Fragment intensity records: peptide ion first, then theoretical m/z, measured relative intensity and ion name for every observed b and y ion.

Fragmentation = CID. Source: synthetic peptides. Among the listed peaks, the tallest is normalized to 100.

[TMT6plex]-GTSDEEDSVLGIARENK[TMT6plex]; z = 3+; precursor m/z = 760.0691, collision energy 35
658.398:100.0 y10^2;844.954:44.0 y13^2;963.410:42.0 b7;590.298:28.0 b4;715.912:18.0 y11^2;619.361:9.0 y3;719.341:9.0 b5;780.433:9.0 y12^2;830.423:9.0 b14^2;951.966:9.0 b16^2
490.319:8.0 y2;945.984:8.0 y15^2;1016.605:8.0 y7;848.383:7.0 b6;894.944:7.0 b15^2;614.882:6.0 y9^2;1050.443:6.0 b8;376.276:5.0 y1;846.500:5.0 y5;902.468:5.0 y14^2
996.508:5.0 y16^2;1129.689:5.0 y8;1149.511:5.0 b9;508.806:4.0 y7^2;388.239:3.0 b2;565.348:3.0 y8^2;1262.595:3.0 b10;1315.790:3.0 y10;1319.616:3.0 b11;475.271:2.0 b3
959.584:2.0 y6;1432.700:2.0 b12;287.192:1.0 b1;423.753:1.0 y5^2;775.462:1.0 y4;1228.757:1.0 y9

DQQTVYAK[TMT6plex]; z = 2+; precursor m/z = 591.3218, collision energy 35
610.376:100.0 y3;572.267:42.0 b5;376.276:30.0 y1;447.313:24.0 y2;806.368:16.0 b7;735.331:12.0 b6;473.199:11.0 b4;709.445:10.0 y4;469.779:8.0 y6^2;810.492:8.0 y5
533.808:5.0 y7^2;938.551:4.0 y6;244.093:3.0 b2;372.151:3.0 b3;355.226:2.0 y4^2;405.750:1.0 y5^2

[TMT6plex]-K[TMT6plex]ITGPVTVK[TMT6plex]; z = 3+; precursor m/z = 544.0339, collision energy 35
401.284:100.0 b3^2;576.392:96.0 y3;578.379:85.0 b7^2;429.794:81.0 b4^2;376.276:74.0 y1;527.855:66.0 b6^2;475.344:44.0 y2;829.534:42.0 y6;350.760:41.0 b2^2;522.337:41.0 y8^2
772.513:37.0 y5;700.512:35.0 b2;478.321:34.0 b5^2;294.218:31.0 b1^2;930.582:30.0 y7;627.913:28.0 b8^2;675.460:18.0 y4;587.428:17.0 b1;858.581:16.0 b4;801.560:13.0 b3
1043.666:7.0 y8;386.760:6.0 y5^2;465.795:6.0 y7^2;338.234:5.0 y4^2;415.271:5.0 y6^2;1054.703:5.0 b6;1155.750:4.0 b7;288.700:3.0 y3^2;1254.819:3.0 b8;188.642:2.0 y1^2

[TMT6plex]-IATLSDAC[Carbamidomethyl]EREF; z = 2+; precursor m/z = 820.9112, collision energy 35
738.372:100.0 b11^2;811.340:74.0 y6;830.482:73.0 b6;628.423:32.0 b4;1298.568:32.0 y11;715.455:26.0 b5;515.339:25.0 b3;343.254:23.0 b1;1013.399:21.0 y8;1227.531:21.0 y10
414.291:19.0 b2;901.519:15.0 b7;451.230:14.0 y3;1190.592:14.0 b9;673.850:12.0 b10^2;740.303:9.0 y5;1061.550:9.0 b8;1126.483:9.0 y9;580.273:8.0 y4;649.788:6.0 y11^2
926.367:5.0 y7;563.745:4.0 y9^2

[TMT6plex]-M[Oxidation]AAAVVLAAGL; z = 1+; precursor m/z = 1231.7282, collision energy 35
1043.612:100.0 b9;972.575:89.0 b8;1100.634:68.0 b10;901.538:61.0 b7;788.454:48.0 b6;689.385:30.0 b5;590.317:10.0 b4;519.280:4.0 b3;448.243:1.0 b2

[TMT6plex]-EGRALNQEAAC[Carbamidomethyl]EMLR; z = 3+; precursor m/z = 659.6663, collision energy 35
779.354:100.0 y6;845.398:63.0 b13^2;779.878:54.3 b12^2;564.304:41.3 b8^2;850.391:39.1 y7;635.341:30.4 b10^2;715.356:23.9 b11^2;781.382:23.9 y13^2;901.940:23.9 b14^2;419.243:19.6 y3
809.893:17.4 y14^2;599.823:15.2 b9^2;708.317:15.2 y5;643.372:13.0 b4;979.434:13.0 y8;288.203:8.7 y2;435.753:8.7 b6^2;499.783:8.7 b7^2;286.671:6.5 b3^2;359.213:6.5 b1
548.286:6.5 y4;572.335:6.5 b3;416.234:4.3 b2;611.271:4.3 y10^2;756.457:4.3 b5;870.500:4.3 b6;1107.492:4.3 y9;322.190:2.2 b4^2;378.732:2.2 b5^2;490.220:2.2 y8^2
554.250:2.2 y9^2;703.332:2.2 y12^2;1221.535:2.2 y10

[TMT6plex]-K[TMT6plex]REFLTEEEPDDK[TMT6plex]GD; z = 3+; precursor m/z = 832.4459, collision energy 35
974.507:100.0 b12^2;810.953:81.0 b9^2;916.993:78.0 b11^2;548.324:49.0 y3;875.431:42.0 y6;746.432:40.0 b8^2;663.351:33.0 y4;682.307:26.0 y10^2;812.383:16.0 y12^2;1133.516:14.0 y8
876.904:13.0 y13^2;778.378:9.0 y5;1004.473:8.0 y7;566.866:5.0 b5^2;587.428:5.0 b1;617.390:5.0 b6^2;436.790:4.0 b3^2;438.219:4.0 y6^2;743.529:4.0 b2;859.480:4.0 b10^2
1153.136:4.0 b13^2;372.268:3.0 b2^2;510.324:3.0 b4^2;738.849:3.0 y11^2;1132.724:3.0 b5;1363.606:3.0 y10;1620.900:3.0 b9;872.572:2.0 b3;954.955:2.0 y14^2;1262.559:2.0 y9
1491.857:2.0 b8;502.740:1.0 y7^2;1019.640:1.0 b4;1362.815:1.0 b7;1623.759:1.0 y12

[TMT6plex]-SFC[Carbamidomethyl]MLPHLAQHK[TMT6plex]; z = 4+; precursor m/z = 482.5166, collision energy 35
530.317:100.0 y7^2;755.342:21.0 b4;353.880:18.0 y7^3;624.301:14.0 b3;376.276:12.0 y1;464.271:9.0 b2;707.862:9.0 b10^2;413.261:8.0 y5^2;513.335:8.0 y2;586.859:8.0 y8^2
652.379:6.0 y9^2;868.426:6.0 b5;257.171:4.0 y2^2;608.314:4.0 b8^2;712.430:4.0 y4;321.200:3.0 y3^2;551.772:3.0 b7^2;641.393:3.0 y3;643.833:3.0 b9^2;825.514:3.0 y5
391.575:2.0 y8^3;435.255:2.0 y9^3;517.930:2.0 b11^3;356.719:1.0 y4^2;537.621:1.0 y11^3

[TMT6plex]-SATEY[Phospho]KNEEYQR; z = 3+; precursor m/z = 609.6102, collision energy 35
595.283:100.0 y4;838.369:51.0 y6;861.359:45.0 b5;618.330:40.0 b4;466.241:38.0 y3;724.326:33.0 y5;552.252:28.0 b7^2;489.287:26.0 b3;681.295:18.0 b9^2;495.231:15.0 b6^2
483.736:12.0 y7^2;303.178:11.0 y2;762.826:11.0 b10^2;826.856:11.0 b11^2;989.454:11.0 b6;755.814:9.0 y11^2;388.239:7.0 b2;175.119:6.0 y1;605.250:5.0 y8^2;362.667:4.0 y5^2
419.688:4.0 y6^2;720.296:4.0 y10^2;616.773:3.0 b8^2;966.464:3.0 y7;317.202:2.0 b1;669.772:2.0 y9^2;298.145:1.0 y4^2

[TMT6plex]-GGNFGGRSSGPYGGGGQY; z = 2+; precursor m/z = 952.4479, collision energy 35
861.911:100.0 b17^2;780.845:37.0 y16^2;1299.571:9.0 y14;458.256:8.0 b3;683.839:8.0 b12^2;712.349:8.0 b13^2;740.860:8.0 b14^2;797.882:8.0 b16^2;769.371:7.0 b15^2;798.342:7.0 y8
875.469:7.0 b7;1106.554:7.0 b10;605.324:6.0 b4;1366.670:6.0 b12;719.367:5.0 b6;855.363:5.0 y9;662.346:4.0 b5;1049.533:4.0 b9;1242.550:4.0 y13;1446.640:4.0 y15
344.213:3.0 b2;809.356:3.0 y17^2;1029.427:3.0 y11;1185.528:3.0 y12;1617.704:3.0 y17;538.226:2.0 y6;553.781:2.0 b10^2;962.501:2.0 b8;1423.692:2.0 b13;593.268:1.0 y12^2
602.307:1.0 b11^2;650.289:1.0 y14^2;1560.683:1.0 y16;1594.756:1.0 b16

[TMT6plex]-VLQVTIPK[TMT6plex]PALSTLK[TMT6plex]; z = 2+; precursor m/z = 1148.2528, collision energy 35
1412.924:100.0 y9;883.581:31.0 b6;958.613:28.0 y7;770.497:21.0 b5;706.966:20.0 y9^2;669.450:17.0 b4;1627.056:17.0 y11;570.381:15.0 b3;1526.008:14.0 y10;376.276:12.0 y1
1337.892:11.0 b8;927.595:8.0 y13^2;984.137:7.0 y14^2;1726.124:7.0 y12;1920.230:7.0 b14;753.495:5.0 b10^2;763.508:5.0 y10^2;904.076:5.0 b13^2;442.323:4.0 b2;590.407:4.0 y3
677.440:4.0 y4;814.032:4.0 y11^2;861.561:4.0 y6;790.524:3.0 y5;810.037:3.0 b11^2;1967.267:3.0 y14;329.239:2.0 b1;489.360:2.0 y2;853.553:2.0 b12^2;863.566:2.0 y12^2
960.619:2.0 b14^2;1505.982:2.0 b10;1807.146:2.0 b13;1854.183:2.0 y13;1315.871:1.0 y8

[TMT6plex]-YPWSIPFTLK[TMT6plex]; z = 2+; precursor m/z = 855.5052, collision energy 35
834.529:100.0 y5;1317.777:66.0 y9;393.234:30.0 b1;763.398:28.0 b4;876.482:26.0 b5;1034.645:10.0 y7;376.276:8.0 y1;947.613:8.0 y6;590.407:7.0 y3;676.366:7.0 b3
489.360:5.0 y2;1221.651:4.0 b8;659.392:3.0 y9^2;1220.724:3.0 y8;1334.735:3.0 b9;490.286:2.0 b2;737.476:2.0 y4;1120.603:2.0 b7

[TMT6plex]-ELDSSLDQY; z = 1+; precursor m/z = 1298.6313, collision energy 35
989.499:100.0 b7;1117.557:37.0 b8;587.324:34.0 b3;874.472:12.0 b6;761.388:11.0 b5;674.356:6.0 b4;472.297:4.0 b2